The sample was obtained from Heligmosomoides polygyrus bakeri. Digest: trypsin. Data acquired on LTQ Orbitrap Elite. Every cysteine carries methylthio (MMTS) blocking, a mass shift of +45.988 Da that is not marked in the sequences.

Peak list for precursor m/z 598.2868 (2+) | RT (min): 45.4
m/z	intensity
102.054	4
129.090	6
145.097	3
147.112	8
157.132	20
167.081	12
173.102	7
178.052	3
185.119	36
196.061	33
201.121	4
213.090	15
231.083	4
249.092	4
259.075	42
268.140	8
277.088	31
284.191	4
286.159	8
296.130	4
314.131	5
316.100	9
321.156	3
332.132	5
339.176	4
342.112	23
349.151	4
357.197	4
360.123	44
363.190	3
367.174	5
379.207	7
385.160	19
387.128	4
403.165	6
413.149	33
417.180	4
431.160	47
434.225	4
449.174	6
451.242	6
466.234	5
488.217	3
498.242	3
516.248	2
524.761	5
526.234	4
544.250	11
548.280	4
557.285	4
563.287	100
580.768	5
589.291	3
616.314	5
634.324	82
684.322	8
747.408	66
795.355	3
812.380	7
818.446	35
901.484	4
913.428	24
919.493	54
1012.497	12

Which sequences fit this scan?
EM(ox)TALAPSTMK (99%)

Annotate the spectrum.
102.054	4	a1
129.090	6	unknown
145.097	3	unknown
147.112	8	y1
157.132	20	unknown
167.081	12	unknown
173.102	7	unknown
178.052	3	unknown
185.119	36	unknown
196.061	33	unknown
201.121	4	unknown
213.090	15	unknown
231.083	4	unknown
249.092	4	a2
259.075	42	b2-18
268.140	8	unknown
277.088	31	b2
284.191	4	unknown
286.159	8	unknown
296.130	4	unknown
314.131	5	unknown
316.100	9	unknown
321.156	3	unknown
332.132	5	unknown
339.176	4	unknown
342.112	23	unknown
349.151	4	unknown
357.197	4	unknown
360.123	44	b3-18
363.190	3	unknown
367.174	5	unknown
379.207	7	unknown
385.160	19	unknown
387.128	4	unknown
403.165	6	unknown
413.149	33	unknown
417.180	4	int PSTM
431.160	47	b4-18
434.225	4	unknown
449.174	6	b4
451.242	6	y9-18^2
466.234	5	y4
488.217	3	unknown
498.242	3	unknown
516.248	2	unknown
524.761	5	y10-18^2
526.234	4	unknown
544.250	11	b5-18
548.280	4	unknown
557.285	4	unknown
563.287	100	y5
580.768	5	unknown
589.291	3	unknown
616.314	5	y6-18
634.324	82	y6
684.322	8	unknown
747.408	66	y7
795.355	3	unknown
812.380	7	unknown
818.446	35	y8
901.484	4	y9-18
913.428	24	unknown
919.493	54	y9
1012.497	12	unknown

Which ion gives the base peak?
Assignment for m/z 563.287: y5, i.e. the last 5 residues (PSTMK), charge 1+.

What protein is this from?
Actin (HPBE_LOCUS14427, A0A3P8ARW1), residues 271 to 281 (not unique: other genes encoding it, 1).

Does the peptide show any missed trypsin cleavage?
Missed sites: 0.

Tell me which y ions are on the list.
y1, y4, y5, y6, y7, y8 and y9.